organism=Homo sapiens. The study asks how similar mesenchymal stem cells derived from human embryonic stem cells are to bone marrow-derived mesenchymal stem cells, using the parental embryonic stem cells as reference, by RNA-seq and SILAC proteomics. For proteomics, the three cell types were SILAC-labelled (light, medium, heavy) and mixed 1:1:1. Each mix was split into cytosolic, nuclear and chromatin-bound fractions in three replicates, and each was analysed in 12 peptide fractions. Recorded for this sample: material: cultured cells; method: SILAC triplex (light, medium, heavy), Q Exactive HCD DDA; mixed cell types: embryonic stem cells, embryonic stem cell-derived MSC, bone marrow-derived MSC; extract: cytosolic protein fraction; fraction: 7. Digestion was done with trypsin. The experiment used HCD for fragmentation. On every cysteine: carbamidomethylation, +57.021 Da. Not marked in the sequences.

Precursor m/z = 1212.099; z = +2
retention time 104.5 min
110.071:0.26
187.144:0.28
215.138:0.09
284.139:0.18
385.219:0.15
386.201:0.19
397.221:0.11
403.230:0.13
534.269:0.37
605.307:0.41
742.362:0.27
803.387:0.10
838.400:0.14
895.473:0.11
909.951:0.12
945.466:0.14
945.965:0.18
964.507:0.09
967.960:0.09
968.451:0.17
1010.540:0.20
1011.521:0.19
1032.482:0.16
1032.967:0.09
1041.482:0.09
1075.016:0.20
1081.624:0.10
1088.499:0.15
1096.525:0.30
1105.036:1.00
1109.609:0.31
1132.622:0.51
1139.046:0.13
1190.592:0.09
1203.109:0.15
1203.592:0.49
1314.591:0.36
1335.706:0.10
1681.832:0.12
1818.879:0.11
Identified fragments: 110.071 H immonium; 187.144 a2; 215.138 b2; 284.139 int(PW); 385.219 y3-H2O; 386.201 y3-NH3; 397.221 int(IPW); 403.230 y3; 534.269 y4; 605.307 y5; 742.362 y6; 909.951 b15 2+; 945.466 b16 2+; 945.965 b16 2+ 13C; 1010.540 b8; 1075.016 b18 2+; 1088.499 y9; 1096.525 y18-NH3 2+; 1105.036 y18 2+; 1109.609 b9; 1139.046 b19 2+; 1203.592 precursor-NH3 2+; 1314.591 y11; 1335.706 b11; 1681.832 b14; 1818.879 b15
Hits:
#1 TIPWLENRVPENTMHAMQQK (99%)
PTMs: none | Chemical formula: C105H167N31O31S2 | Explained intensity: 76% | Protein's organism: Homo sapiens | Neutral mass: 2422.183 Da | Order not shown by the fragments: T1-I2, P3-R8, P10-E11, N12-M14